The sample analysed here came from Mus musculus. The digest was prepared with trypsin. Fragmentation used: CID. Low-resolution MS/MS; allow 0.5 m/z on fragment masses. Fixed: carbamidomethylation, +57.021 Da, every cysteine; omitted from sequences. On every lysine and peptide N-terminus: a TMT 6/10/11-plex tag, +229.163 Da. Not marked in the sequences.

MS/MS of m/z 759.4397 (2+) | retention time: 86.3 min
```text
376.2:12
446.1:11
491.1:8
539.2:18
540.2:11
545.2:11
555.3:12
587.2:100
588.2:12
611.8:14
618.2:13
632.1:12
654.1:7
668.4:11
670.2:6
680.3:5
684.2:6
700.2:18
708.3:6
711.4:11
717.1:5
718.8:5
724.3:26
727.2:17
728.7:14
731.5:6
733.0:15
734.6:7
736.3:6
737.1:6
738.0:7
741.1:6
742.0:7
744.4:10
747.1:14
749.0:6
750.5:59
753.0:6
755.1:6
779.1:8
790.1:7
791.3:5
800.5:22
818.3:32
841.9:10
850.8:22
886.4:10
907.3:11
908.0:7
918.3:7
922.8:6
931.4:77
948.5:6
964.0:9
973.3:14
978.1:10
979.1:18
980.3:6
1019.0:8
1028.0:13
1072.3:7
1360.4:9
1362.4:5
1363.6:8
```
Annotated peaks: [(376.2, "y1"), (587.2, "y3"), (700.2, "y4"), (886.4, "y5"), (973.3, "y6"), (446.1, "b2"), (545.2, "b3"), (632.1, "b4"), (818.3, "b5"), (931.4, "b6"), (750.5, "parent-H2O(2+)"), (588.2, "y3 M+1")]
Proposed sequence: SEVSWIPNK
Assignment confidence: confident
Also possible: none
Modified residues: only the fixed ones; Theoretical neutral mass: 1516.8655 Da; Precursor mass error: -0.4 ppm; Bonds covered: 6 of 8; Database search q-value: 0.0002; Taxon: Mus musculus; Observed mass: 1516.865 Da